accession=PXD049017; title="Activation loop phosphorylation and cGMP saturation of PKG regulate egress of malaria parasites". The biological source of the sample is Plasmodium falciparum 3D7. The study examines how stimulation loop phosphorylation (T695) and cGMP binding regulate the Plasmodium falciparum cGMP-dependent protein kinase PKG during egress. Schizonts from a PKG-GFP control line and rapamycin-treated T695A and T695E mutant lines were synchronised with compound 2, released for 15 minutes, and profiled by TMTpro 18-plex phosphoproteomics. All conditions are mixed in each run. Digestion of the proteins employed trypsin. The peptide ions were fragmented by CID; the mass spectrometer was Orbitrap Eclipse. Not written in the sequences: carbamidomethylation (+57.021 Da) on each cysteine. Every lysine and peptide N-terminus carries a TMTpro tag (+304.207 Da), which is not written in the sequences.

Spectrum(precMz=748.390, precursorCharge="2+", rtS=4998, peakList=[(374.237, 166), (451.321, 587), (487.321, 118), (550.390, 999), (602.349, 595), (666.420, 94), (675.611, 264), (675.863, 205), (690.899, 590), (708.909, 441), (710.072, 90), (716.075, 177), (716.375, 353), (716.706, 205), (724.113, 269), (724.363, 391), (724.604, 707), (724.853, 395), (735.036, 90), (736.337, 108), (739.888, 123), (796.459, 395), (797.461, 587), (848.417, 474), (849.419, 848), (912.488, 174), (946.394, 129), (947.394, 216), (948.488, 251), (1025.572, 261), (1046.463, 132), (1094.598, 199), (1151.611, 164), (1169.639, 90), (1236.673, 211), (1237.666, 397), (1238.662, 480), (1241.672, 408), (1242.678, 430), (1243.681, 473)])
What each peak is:
451.321 y1 +K
550.390 y2 +V
796.459 y4 +MD
946.394 b5
487.321 b2-H3PO4
602.349 b3-H3PO4
848.417 b5-H3PO4
739.888 parent-NH3²⁺
Hits:
  S[Phospho]LDMDVK 99%
PTMs: phosphorylation on S1 | Chemical formula: C49[13C]14H109N10[15N]4O22PS | Share of listed intensity explained: 26% | Protein match: Uncharacterized protein (PF3D7_0508900, Q8I414) | Residues: 906-912 | Taxon: Plasmodium falciparum | Neutral mass: 1494.765 Da | Residues the ladder does not order: S1-D3, M4-D5